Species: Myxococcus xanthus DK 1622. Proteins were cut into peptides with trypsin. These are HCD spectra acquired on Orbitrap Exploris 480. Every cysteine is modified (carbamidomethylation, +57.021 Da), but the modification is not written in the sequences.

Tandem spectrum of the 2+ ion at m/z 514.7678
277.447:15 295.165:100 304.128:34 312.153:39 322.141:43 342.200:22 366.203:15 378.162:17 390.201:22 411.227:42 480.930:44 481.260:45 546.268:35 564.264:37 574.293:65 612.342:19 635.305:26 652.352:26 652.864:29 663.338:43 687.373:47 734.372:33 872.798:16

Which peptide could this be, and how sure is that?
* SSFLEVAYL: confident

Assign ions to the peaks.
295.165	y2
304.128	b3-18
322.141	b3
342.200	LEV internal
366.203	y3
390.201	FLE internal
564.264	b5
663.338	b6
734.372	b7